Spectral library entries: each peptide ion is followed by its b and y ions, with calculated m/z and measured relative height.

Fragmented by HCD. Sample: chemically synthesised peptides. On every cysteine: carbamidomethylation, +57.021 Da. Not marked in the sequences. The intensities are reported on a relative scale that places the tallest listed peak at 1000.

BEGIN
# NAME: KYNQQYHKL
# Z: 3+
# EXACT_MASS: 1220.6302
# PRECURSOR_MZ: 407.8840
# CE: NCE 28
Peak m/z     Int.         annotation
136.074      1000         imm. Y
397.256      590          y3+
547.275      590          y8++
260.197      530          y2+
560.319      470          y4+
534.267      250          b4+
406.208      230          b3+
465.743      230          y7++
688.378      140          y5+
132.102      110          y1+
267.637      110          b4++
816.436      100          y6+
292.166      90           b2+
545.775      90           b8++
930.479      90           y7+
280.663      70           y4++
662.326      70           b5+
962.448      60           b7+
199.132      40           y3++
408.722      40           y6++
481.728      40           b7++
825.389      40           b6+
331.666      20           b5++
203.608      10           b3++
END

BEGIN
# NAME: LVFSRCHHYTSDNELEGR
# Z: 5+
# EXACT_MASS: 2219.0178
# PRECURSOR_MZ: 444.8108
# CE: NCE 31
Peak m/z     Int.         annotation
361.183      1000         y3+
752.344      500          b12++
232.140      370          y2+
809.365      350          b13++
474.267      310          y4+
175.119      150          y1+
519.259      140          b8++
600.790      120          b9++
900.451      120          b7+
213.160      110          b2+
651.314      60           b10++
1037.510     60           b8+
237.637      20           y4++
501.898      20           b12+++
603.310      10           y5+
873.886      10           b14++
1200.573     10           b9+
END

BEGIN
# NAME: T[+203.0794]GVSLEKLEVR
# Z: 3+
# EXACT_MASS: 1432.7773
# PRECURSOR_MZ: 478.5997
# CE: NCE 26
Peak m/z     Int.         annotation
487.287      1000         y8++
973.568      790          y8+
274.187      660          y2+
536.822      570          y9++
565.332      450          y10++
773.452      430          y6+
516.314      330          y4+
644.409      330          y5+
886.536      260          y7+
175.119      220          y1+
461.224      220          b3+
1072.636     190          y9+
403.230      170          y3+
END

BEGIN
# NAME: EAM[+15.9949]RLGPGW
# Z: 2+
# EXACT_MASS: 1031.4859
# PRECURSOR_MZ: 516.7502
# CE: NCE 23
Peak m/z     Int.         annotation
359.171      1000         y3+
416.193      798          y4+
205.097      449          y1+
674.329      281          b6+
685.378      247          y6+
617.308      202          b5+
828.403      180          b8+
832.413      180          y7+
529.277      135          y5+
416.710      79           y7++
201.087      67           b2+
452.229      67           y8++
504.223      67           b4+
262.119      56           y2+
386.195      45           b7++
348.122      34           b3+
414.705      34           b8++
END

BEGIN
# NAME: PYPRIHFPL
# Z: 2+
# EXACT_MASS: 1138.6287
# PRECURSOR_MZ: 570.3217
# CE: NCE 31
Peak m/z     Int.         annotation
229.155      1000         y2+
911.489      580          b7+
879.520      520          y7+
764.420      350          b6+
382.714      140          b6++
456.248      140          b7++
376.223      120          y3+
261.123      90           b2+
1042.583     90           y8+
440.264      60           y7++
END

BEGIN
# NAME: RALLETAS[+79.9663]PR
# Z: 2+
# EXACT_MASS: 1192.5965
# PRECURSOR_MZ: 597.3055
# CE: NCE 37
Peak m/z     Int.         annotation
272.172      1000         y2+
175.119      370          y1+
583.356      220          b5+
755.441      130          b7+
684.404      120          b6+
454.314      60           b4+
228.146      30           b2+
341.230      30           b3+
END

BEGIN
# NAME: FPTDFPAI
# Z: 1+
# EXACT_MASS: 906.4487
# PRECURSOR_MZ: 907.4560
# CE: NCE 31
Peak m/z     Int.         annotation
461.203      1000         b4+
300.192      560          y3+
608.271      420          b5+
245.128      210          b2+
447.260      200          y4+
346.176      90           b3+
776.361      70           b7+
203.139      50           y2+
705.324      50           b6+
760.388      50           y7+
END

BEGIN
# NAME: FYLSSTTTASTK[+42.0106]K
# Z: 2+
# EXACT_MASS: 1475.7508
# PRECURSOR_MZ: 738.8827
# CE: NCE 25
Peak m/z     Int.         annotation
1053.542     1000         y10+
311.139      930          b2+
1166.626     770          y11+
966.510      440          y9+
879.478      300          y8+
778.430      270          y7+
424.223      230          b3+
583.817      210          y11++
677.383      170          y6+
505.298      150          y4+
576.335      120          y5+
511.255      110          b4+
418.266      60           y3+
665.348      60           y12++
147.113      40           y1+
317.218      40           y2+
598.287      30           b5+
1329.690     30           y12+
527.275      20           y10++
699.335      20           b6+
972.467      10           b9+
1330.652     10           b12+
END

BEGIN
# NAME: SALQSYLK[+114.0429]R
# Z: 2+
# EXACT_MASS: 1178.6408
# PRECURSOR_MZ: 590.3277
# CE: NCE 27
Peak m/z     Int.         annotation
780.436      1000         y5+
908.495      580          y6+
693.404      280          y4+
511.293      270          y7++
272.160      180          b3+
530.341      180          y3+
159.076      150          b2+
454.751      110          y6++
175.119      100          y1+
417.257      100          y2+
1021.579     100          y7+
400.219      70           b4+
487.251      30           b5+
546.812      30           y8++
763.398      30           b7+
1005.536     30           b8+
503.272      10           b8++
650.314      10           b6+
END

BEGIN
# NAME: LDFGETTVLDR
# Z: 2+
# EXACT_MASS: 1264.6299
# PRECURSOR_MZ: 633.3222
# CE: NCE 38
Peak m/z     Int.         annotation
890.458      1000         y8+
704.394      730          y6+
175.119      570          y1+
1037.526     530          y9+
229.118      370          b2+
603.346      340          y5+
833.436      300          y7+
1152.553     270          y10+
403.230      230          y3+
502.298      180          y4+
290.146      120          y2+
302.177      30           y5++
433.208      20           b4+
END

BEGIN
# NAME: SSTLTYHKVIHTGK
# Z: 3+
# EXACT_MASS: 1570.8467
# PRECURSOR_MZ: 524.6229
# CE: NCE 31
Peak m/z     Int.         annotation
699.399      1000         y12++
592.333      710          y10++
648.875      580          y11++
175.071      380          b2+
742.915      250          y13++
460.277      240          y8++
305.182      230          y3+
654.393      190          y6+
541.809      180          y9++
442.241      170          y4+
555.325      140          y5+
782.488      140          y7+
204.134      110          y2+
919.547      90           y8+
147.113      60           y1+
276.119      60           b3+
391.748      60           y7++
1082.611     30           y9+
1183.658     30           y10+
565.814      20           b10++
634.343      20           b11++
389.203      10           b4+
509.272      10           b9++
END

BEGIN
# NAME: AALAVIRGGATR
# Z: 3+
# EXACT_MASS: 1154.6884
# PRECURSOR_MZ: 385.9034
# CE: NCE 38
Peak m/z     Int.         annotation
450.772      1000         y9++
461.247      480          y5+
507.314      480          y10++
175.119      420          y1+
415.254      380          y8++
143.081      260          b2+
542.833      170          y11++
365.720      150          y7++
256.166      140          b3+
309.178      50           y6++
404.225      50           y4+
276.167      20           y2+
347.204      10           y3+
END

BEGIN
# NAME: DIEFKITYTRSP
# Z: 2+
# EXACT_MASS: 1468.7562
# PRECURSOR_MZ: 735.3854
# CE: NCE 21
Peak m/z     Int.         annotation
677.872      1000         y11++
505.229      450          b4+
724.362      360          y6+
556.809      350          y9++
837.446      350          y7+
621.330      290          y10++
634.338      290          b10++
358.161      240          b3+
746.408      220          b6+
623.315      170          y5+
847.456      120          b7+
965.541      120          y8+
116.071      110          y1+
460.251      110          y4+
229.118      70           b2+
633.324      70           b5+
1112.610     60           y9+
END

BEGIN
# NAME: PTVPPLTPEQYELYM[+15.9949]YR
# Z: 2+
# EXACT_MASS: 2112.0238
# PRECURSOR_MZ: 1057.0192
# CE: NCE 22
Peak m/z     Int.         annotation
908.435      1000         y14++
706.413      98           b7+
1407.625     98           y10+
605.366      49           b6+
957.969      49           y15++
1815.862     49           y14+
END